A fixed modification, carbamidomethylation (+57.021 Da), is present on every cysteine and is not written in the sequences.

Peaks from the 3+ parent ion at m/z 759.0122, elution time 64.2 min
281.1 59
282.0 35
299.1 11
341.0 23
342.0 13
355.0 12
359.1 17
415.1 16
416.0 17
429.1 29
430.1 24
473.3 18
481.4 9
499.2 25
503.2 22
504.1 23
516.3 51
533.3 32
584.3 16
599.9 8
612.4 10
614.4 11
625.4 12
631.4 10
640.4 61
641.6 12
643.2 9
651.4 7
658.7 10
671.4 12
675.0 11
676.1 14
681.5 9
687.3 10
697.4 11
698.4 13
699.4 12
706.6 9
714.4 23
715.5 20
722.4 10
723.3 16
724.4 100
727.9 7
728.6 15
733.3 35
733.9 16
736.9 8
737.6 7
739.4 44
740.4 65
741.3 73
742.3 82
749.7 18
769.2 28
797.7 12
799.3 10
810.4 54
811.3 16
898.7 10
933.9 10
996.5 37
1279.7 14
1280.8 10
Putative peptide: CQHQAQTAAPEGSVAGDSAFSR
Match probability: 0.90
Other possibilities: none found
PTMs: only the fixed ones
Chemical formula: C92H143N31O35S
Mass error: +2.8 ppm
From protein: Fibulin-7 (FBLN7, Q53RD9)
Location: 171-192
Protein's organism: Homo sapiens
Peak assignments: 724.4 is b14-H2O++, 640.4 is y13++ or b12++, 810.4 is y8, 739.4 is y7, 996.5 is y10, 733.3 is b14++, 769.2 is b15++, 811.3 is y8 M+1, 1279.7 is y13 or b12, 676.1 is y14++, 797.7 is b16++, 625.4 is b5, 675.0 is b13-H2O++, 898.7 is b18++, 631.4 is b12-H2O++ or y13-H2O++, 933.9 is b19++, 722.4 is y7-NH3

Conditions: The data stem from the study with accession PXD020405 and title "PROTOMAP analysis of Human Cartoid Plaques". The sample was sourced from Homo sapiens. Conditions of this sample: material: carotid atherosclerotic plaque tissue; clinical group: carotid atherosclerosis; method: SDS-PAGE in-gel tryptic digest, label-free LC-MS/MS; fraction: gel band 10. Peptides were generated by digestion with trypsin. How were the ions fragmented? By CID. Expect fragment mass errors of up to 0.5 m/z.